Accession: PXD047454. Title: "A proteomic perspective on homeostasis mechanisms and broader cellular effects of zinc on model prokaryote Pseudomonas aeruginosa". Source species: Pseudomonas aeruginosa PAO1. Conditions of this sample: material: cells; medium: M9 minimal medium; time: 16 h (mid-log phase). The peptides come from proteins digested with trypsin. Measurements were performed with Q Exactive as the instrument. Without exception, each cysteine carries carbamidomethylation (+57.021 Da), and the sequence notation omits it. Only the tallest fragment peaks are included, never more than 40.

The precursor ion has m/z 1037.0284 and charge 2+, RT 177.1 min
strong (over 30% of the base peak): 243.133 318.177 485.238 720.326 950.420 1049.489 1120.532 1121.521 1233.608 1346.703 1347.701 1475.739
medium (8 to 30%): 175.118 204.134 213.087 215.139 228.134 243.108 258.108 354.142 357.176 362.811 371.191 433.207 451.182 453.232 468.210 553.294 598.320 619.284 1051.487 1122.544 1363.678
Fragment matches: {"204.134": "y2", "318.177": "y3", "433.207": "y4", "619.284": "y5", "720.326": "y6", "950.420": "y8", "1049.489": "y9", "1120.532": "y10", "1233.608": "y11", "1346.703": "y12", "1475.739": "y13", "243.133": "b2", "371.191": "b3", "485.238": "b4", "598.320": "b5", "468.210": "b4-NH3", "215.139": "a2", "228.134": "internal NL", "243.108": "internal QN", "258.108": "internal EQ", "357.176": "internal NLE", "1347.701": "y12 13C"}
Best candidate: IEQNLELLAVTETWDNGK, very strong
Error: -0.2 ppm | Share of listed intensity explained: 79% | Bond coverage: 14 of 17 | Neutral mass: 2072.042 Da